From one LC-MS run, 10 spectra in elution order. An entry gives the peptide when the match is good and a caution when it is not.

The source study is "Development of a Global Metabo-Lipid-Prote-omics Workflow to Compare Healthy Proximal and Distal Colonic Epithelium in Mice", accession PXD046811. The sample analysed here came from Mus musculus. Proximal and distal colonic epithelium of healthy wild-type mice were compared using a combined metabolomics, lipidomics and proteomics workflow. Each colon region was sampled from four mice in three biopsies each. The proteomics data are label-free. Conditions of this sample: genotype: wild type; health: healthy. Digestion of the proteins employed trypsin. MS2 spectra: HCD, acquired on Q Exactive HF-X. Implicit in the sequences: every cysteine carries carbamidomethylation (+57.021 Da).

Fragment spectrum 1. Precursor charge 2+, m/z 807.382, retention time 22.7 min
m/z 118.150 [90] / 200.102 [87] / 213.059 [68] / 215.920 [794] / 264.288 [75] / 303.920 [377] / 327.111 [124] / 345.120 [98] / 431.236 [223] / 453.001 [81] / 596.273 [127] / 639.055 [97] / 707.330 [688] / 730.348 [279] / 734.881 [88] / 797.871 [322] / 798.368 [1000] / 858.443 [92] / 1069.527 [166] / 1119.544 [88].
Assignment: QAPSCPNKPSDGQAR isolated at M+1 [90%]
Mods: only the fixed ones; Intensity explained: 59%; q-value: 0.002
Peak labels:
m/z 118.150 [90] <?> / 200.102 [87] <b2> / 213.059 [68] <?> / 215.920 [794] <?> / 264.288 [75] <?> / 303.920 [377] <?> / 327.111 [124] <PSC-H2O internal> / 345.120 [98] <PSC internal> / 431.236 [223] <y4> / 453.001 [81] <?> / 596.273 [127] <?> / 639.055 [97] <?> / 707.330 [688] <y13^2+> / 730.348 [279] <y7> / 734.881 [88] <?> / 797.871 [322] <parent-H2O^2+> / 798.368 [1000] <parent-NH3^2+> / 858.443 [92] <y8> / 1069.527 [166] <?> / 1119.544 [88] <?>.

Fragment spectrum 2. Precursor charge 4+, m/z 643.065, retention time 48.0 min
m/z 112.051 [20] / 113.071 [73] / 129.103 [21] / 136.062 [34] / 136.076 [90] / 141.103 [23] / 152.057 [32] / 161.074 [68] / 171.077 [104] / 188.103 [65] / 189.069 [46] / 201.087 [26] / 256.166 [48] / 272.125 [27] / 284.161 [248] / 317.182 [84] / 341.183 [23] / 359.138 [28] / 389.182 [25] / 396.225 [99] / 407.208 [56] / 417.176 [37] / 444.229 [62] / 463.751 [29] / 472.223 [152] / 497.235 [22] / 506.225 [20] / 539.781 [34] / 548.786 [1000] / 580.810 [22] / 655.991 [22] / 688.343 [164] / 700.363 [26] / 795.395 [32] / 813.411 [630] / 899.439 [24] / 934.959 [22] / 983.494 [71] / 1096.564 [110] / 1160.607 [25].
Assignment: EAAYAPPASGNQNHPGMYPVSGPKK isolated at M+1 [90%]
Mods: none; Intensity explained: 13%; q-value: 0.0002
Peak labels:
m/z 112.051 [20] <?> / 113.071 [73] <?> / 129.103 [21] <y1-H2O> / 136.062 [34] <?> / 136.076 [90] <imm(Y)> / 141.103 [23] <?> / 152.057 [32] <?> / 161.074 [68] <?> / 171.077 [104] <?> / 188.103 [65] <?> / 189.069 [46] <?> / 201.087 [26] <b2> / 256.166 [48] <?> / 272.125 [27] <b3> / 284.161 [248] <?> / 317.182 [84] <?> / 341.183 [23] <?> / 359.138 [28] <?> / 389.182 [25] <?> / 396.225 [99] <?> / 407.208 [56] <?> / 417.176 [37] <b4-H2O> / 444.229 [62] <?> / 463.751 [29] <?> / 472.223 [152] <?> / 497.235 [22] <?> / 506.225 [20] <b5> / 539.781 [34] <?> / 548.786 [1000] <?> / 580.810 [22] <y11^2+> / 655.991 [22] <y19^3+> / 688.343 [164] <y20^3+> / 700.363 [26] <?> / 795.395 [32] <?> / 813.411 [630] <?> / 899.439 [24] <y17^2+> / 934.959 [22] <y18^2+> / 983.494 [71] <?> / 1096.564 [110] <?> / 1160.607 [25] <y11>.

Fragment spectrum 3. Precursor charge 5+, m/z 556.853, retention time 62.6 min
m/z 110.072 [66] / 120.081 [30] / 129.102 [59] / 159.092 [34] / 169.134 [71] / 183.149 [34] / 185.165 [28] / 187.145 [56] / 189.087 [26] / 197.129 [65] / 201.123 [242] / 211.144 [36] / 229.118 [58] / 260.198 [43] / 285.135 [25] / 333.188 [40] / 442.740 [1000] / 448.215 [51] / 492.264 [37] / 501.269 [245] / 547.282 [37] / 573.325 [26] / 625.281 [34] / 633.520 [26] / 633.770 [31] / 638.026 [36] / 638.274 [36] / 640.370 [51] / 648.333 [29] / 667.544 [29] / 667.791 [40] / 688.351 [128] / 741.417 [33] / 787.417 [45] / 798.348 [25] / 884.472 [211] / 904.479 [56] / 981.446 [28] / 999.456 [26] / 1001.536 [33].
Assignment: LTQFHFHWGNSNDHGSEHTVDGTR isolated at M+1 [45%]; alternatively LTQFHFHWGNSN(+0.98)DHGSEHTVDGTR [5%]; alternatively LTQFHFHWGN(+0.98)SNDHGSEHTVDGTR [5%]
Peak labels, taking the likeliest candidate:
m/z 110.072 [66] <imm(H)> / 120.081 [30] <imm(F)> / 129.102 [59] <?> / 159.092 [34] <imm(W)> / 169.134 [71] <?> / 183.149 [34] <?> / 185.165 [28] <?> / 187.145 [56] <a2> / 189.087 [26] <?> / 197.129 [65] <b2-H2O> / 201.123 [242] <?> / 211.144 [36] <?> / 229.118 [58] <?> / 260.198 [43] <?> / 285.135 [25] <?> / 333.188 [40] <y3> / 442.740 [1000] <?> / 448.215 [51] <y4> / 492.264 [37] <?> / 501.269 [245] <?> / 547.282 [37] <y5> / 573.325 [26] <?> / 625.281 [34] <?> / 633.520 [26] <?> / 633.770 [31] <?> / 638.026 [36] <?> / 638.274 [36] <?> / 640.370 [51] <?> / 648.333 [29] <y6> / 667.544 [29] <?> / 667.791 [40] <?> / 688.351 [128] <?> / 741.417 [33] <?> / 787.417 [45] <?> / 798.348 [25] <?> / 884.472 [211] <?> / 904.479 [56] <?> / 981.446 [28] <?> / 999.456 [26] <?> / 1001.536 [33] <?>.

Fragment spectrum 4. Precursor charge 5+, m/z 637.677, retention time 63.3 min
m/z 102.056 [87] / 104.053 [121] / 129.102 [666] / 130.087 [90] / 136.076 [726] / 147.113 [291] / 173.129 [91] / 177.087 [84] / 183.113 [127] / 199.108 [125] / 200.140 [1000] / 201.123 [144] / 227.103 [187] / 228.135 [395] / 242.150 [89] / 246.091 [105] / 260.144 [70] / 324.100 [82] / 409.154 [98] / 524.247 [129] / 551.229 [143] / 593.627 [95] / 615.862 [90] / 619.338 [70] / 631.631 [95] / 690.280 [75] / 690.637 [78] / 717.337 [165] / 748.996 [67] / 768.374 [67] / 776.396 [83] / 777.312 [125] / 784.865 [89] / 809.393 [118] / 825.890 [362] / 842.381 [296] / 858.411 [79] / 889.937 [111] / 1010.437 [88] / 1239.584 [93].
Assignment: YCLNPEYPELSEPTHNHHPHNYYN(+0.98)SA [15%]; alternatively YCLNPEYPELSEPTHNHHPHN(+0.98)YYNSA [15%]; alternatively YCLNPEYPELSEPTHN(+0.98)HHPHNYYNSA [15%]; alternatively YCLNPEYPELSEPTHNHHPHNYYNSA isolated at M+1 [10%]
Peak labels, taking the likeliest candidate:
m/z 102.056 [87] <imm(E)> / 104.053 [121] <?> / 129.102 [666] <?> / 130.087 [90] <?> / 136.076 [726] <imm(Y)> / 147.113 [291] <?> / 173.129 [91] <?> / 177.087 [84] <y2> / 183.113 [127] <?> / 199.108 [125] <?> / 200.140 [1000] <?> / 201.123 [144] <?> / 227.103 [187] <?> / 228.135 [395] <?> / 242.150 [89] <?> / 246.091 [105] <?> / 260.144 [70] <?> / 324.100 [82] <b2> / 409.154 [98] <?> / 524.247 [129] <?> / 551.229 [143] <b4> / 593.627 [95] <?> / 615.862 [90] <?> / 619.338 [70] <?> / 631.631 [95] <?> / 690.280 [75] <?> / 690.637 [78] <?> / 717.337 [165] <?> / 748.996 [67] <y19^3+> / 768.374 [67] <?> / 776.396 [83] <?> / 777.312 [125] <?> / 784.865 [89] <?> / 809.393 [118] <?> / 825.890 [362] <?> / 842.381 [296] <?> / 858.411 [79] <?> / 889.937 [111] <?> / 1010.437 [88] <?> / 1239.584 [93] <?>.

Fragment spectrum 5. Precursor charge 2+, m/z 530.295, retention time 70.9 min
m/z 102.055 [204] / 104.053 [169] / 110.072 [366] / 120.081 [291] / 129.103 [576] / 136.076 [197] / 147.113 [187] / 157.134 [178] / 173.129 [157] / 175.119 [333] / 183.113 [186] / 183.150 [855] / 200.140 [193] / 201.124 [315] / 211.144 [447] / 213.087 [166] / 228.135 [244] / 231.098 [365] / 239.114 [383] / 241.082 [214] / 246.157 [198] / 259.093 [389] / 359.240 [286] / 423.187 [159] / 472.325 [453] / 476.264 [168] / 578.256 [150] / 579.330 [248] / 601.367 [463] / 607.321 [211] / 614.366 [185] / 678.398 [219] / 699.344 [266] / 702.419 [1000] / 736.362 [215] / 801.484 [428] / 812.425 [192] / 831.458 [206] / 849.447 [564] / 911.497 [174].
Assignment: Q(-17.03)LDTFLIAR [55%]; alternatively EQVTLLEAR isolated at M+1 [15%]
Peak labels, taking the likeliest candidate:
m/z 102.055 [204] <?> / 104.053 [169] <?> / 110.072 [366] <?> / 120.081 [291] <imm(F)> / 129.103 [576] <?> / 136.076 [197] <?> / 147.113 [187] <?> / 157.134 [178] <?> / 173.129 [157] <?> / 175.119 [333] <y1> / 183.113 [186] <?> / 183.150 [855] <?> / 200.140 [193] <?> / 201.124 [315] <?> / 211.144 [447] <?> / 213.087 [166] <?> / 228.135 [244] <?> / 231.098 [365] <?> / 239.114 [383] <?> / 241.082 [214] <?> / 246.157 [198] <y2> / 259.093 [389] <?> / 359.240 [286] <y3> / 423.187 [159] <b4-H2O> / 472.325 [453] <y4> / 476.264 [168] <?> / 578.256 [150] <?> / 579.330 [248] <?> / 601.367 [463] <?> / 607.321 [211] <?> / 614.366 [185] <?> / 678.398 [219] <?> / 699.344 [266] <?> / 702.419 [1000] <y6-H2O> / 736.362 [215] <?> / 801.484 [428] <?> / 812.425 [192] <?> / 831.458 [206] <?> / 849.447 [564] <?> / 911.497 [174] <?>.

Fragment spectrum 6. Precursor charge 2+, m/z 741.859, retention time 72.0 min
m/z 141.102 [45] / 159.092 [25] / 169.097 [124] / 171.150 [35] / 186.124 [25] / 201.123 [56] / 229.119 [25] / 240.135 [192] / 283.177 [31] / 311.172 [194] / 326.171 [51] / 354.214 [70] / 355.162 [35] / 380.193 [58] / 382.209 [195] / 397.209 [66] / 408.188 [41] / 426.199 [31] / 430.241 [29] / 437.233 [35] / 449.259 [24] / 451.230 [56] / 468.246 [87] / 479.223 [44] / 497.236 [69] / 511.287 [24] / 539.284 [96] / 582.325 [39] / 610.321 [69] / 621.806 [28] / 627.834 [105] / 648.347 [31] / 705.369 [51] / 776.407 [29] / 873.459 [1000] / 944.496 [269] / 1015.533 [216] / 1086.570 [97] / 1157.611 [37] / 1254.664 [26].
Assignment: not identified

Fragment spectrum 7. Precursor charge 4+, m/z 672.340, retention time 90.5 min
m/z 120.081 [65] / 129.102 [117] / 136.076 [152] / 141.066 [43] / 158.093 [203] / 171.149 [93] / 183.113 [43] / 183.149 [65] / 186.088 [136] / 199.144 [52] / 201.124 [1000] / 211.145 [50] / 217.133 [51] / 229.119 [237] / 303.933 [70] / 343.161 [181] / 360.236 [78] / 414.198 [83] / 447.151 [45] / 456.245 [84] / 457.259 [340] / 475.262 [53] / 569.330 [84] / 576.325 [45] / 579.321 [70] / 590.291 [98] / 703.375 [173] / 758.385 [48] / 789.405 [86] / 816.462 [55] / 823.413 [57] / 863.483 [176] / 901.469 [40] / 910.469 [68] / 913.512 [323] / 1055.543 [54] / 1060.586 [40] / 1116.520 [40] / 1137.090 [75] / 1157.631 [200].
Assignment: DINAYN(-17.03)GETPTEKLPFPIIDDKGR [70%]
Peak labels:
m/z 120.081 [65] <imm(F)> / 129.102 [117] <?> / 136.076 [152] <imm(Y)> / 141.066 [43] <?> / 158.093 [203] <y1-NH3> / 171.149 [93] <?> / 183.113 [43] <?> / 183.149 [65] <LP-CO internal> / 186.088 [136] <NA internal> / 199.144 [52] <?> / 201.124 [1000] <a2> / 211.145 [50] <LP internal> / 217.133 [51] <?> / 229.119 [237] <b2> / 303.933 [70] <?> / 343.161 [181] <b3> / 360.236 [78] <y3> / 414.198 [83] <b4> / 447.151 [45] <YN(-17.03)GE internal> / 456.245 [84] <PTEK internal> / 457.259 [340] <y8^2+> / 475.262 [53] <y4> / 569.330 [84] <PTEKL internal> / 576.325 [45] <?> / 579.321 [70] <y10^2+> / 590.291 [98] <y5> / 703.375 [173] <y6> / 758.385 [48] <y20^3+> / 789.405 [86] <?> / 816.462 [55] <y7> / 823.413 [57] <?> / 863.483 [176] <y15^2+> / 901.469 [40] <?> / 910.469 [68] <?> / 913.512 [323] <y8> / 1055.543 [54] <y19^2+> / 1060.586 [40] <y9> / 1116.520 [40] <?> / 1137.090 [75] <?> / 1157.631 [200] <y10>.

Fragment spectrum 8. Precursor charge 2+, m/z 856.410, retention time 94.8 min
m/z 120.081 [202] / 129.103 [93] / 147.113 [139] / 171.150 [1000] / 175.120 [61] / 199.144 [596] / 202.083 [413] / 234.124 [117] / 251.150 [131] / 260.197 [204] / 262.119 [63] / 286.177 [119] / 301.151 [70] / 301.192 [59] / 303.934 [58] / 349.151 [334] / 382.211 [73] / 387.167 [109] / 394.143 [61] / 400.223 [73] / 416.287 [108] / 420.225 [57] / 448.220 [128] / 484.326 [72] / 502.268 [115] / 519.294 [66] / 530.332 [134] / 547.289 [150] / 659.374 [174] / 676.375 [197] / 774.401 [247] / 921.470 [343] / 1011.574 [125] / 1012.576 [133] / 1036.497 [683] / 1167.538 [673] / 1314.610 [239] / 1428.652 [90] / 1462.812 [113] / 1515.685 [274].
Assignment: none found

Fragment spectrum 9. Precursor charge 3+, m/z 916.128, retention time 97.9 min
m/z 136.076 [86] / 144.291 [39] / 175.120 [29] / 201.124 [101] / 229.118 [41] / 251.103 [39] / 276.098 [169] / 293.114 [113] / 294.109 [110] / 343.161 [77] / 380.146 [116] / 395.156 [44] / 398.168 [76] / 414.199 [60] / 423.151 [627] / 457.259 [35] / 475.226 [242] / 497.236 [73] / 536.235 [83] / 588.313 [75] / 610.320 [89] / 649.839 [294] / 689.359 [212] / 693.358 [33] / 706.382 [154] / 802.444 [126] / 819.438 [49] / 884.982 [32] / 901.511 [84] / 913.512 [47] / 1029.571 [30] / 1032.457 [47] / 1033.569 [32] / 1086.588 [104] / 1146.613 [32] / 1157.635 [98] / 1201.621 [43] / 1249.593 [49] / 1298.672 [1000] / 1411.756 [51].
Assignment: DINAYNGETPTEK(+43.01)LPFPIIDDKGR [30%]
Peak labels:
m/z 136.076 [86] <imm(Y)> / 144.291 [39] <?> / 175.120 [29] <y1> / 201.124 [101] <a2> / 229.118 [41] <b2> / 251.103 [39] <?> / 276.098 [169] <?> / 293.114 [113] <?> / 294.109 [110] <?> / 343.161 [77] <b3> / 380.146 [116] <?> / 395.156 [44] <?> / 398.168 [76] <?> / 414.199 [60] <b4> / 423.151 [627] <?> / 457.259 [35] <y8^2+> / 475.226 [242] <?> / 497.236 [73] <?> / 536.235 [83] <?> / 588.313 [75] <?> / 610.320 [89] <?> / 649.839 [294] <?> / 689.359 [212] <?> / 693.358 [33] <?> / 706.382 [154] <?> / 802.444 [126] <?> / 819.438 [49] <?> / 884.982 [32] <y15^2+> / 901.511 [84] <?> / 913.512 [47] <y8> / 1029.571 [30] <?> / 1032.457 [47] <?> / 1033.569 [32] <?> / 1086.588 [104] <?> / 1146.613 [32] <?> / 1157.635 [98] <y10> / 1201.621 [43] <?> / 1249.593 [49] <?> / 1298.672 [1000] <?> / 1411.756 [51] <?>.

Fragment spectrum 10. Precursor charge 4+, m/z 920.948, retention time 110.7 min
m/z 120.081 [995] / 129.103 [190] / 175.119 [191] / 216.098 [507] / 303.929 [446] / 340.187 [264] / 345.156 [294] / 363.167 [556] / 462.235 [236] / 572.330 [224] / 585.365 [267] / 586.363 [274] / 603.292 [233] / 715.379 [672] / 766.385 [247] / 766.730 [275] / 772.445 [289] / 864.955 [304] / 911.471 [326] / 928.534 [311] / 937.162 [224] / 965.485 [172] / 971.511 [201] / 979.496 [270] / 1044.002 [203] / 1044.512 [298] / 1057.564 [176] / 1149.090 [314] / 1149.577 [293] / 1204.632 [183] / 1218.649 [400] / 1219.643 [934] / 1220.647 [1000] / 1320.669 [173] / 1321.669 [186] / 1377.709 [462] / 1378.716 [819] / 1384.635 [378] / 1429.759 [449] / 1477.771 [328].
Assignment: GMNALHVLEM(+15.99)SANPLENN(+0.98)GIEPGAFEGVTVFHIR [75%]; alternatively GMNALHVLEM(+15.99)SANPLEN(+0.98)NGIEPGAFEGVTVFHIR [10%]
Peak labels, taking the likeliest candidate:
m/z 120.081 [995] <imm(F)> / 129.103 [190] <?> / 175.119 [191] <y1> / 216.098 [507] <?> / 303.929 [446] <?> / 340.187 [264] <PLE internal> / 345.156 [294] <?> / 363.167 [556] <?> / 462.235 [236] <?> / 572.330 [224] <y4> / 585.365 [267] <?> / 586.363 [274] <?> / 603.292 [233] <?> / 715.379 [672] <y13^2+> / 766.385 [247] <y21^3+> / 766.730 [275] <?> / 772.445 [289] <y6> / 864.955 [304] <y16^2+> / 911.471 [326] <?> / 928.534 [311] <y8> / 937.162 [224] <?> / 965.485 [172] <b9> / 971.511 [201] <?> / 979.496 [270] <y18^2+> / 1044.002 [203] <y19^2+> / 1044.512 [298] <y19^2+ isotope> / 1057.564 [176] <y9> / 1149.090 [314] <y21^2+> / 1149.577 [293] <?> / 1204.632 [183] <y10> / 1218.649 [400] <?> / 1219.643 [934] <?> / 1220.647 [1000] <?> / 1320.669 [173] <?> / 1321.669 [186] <?> / 1377.709 [462] <?> / 1378.716 [819] <?> / 1384.635 [378] <b13> / 1429.759 [449] <y13> / 1477.771 [328] <?>.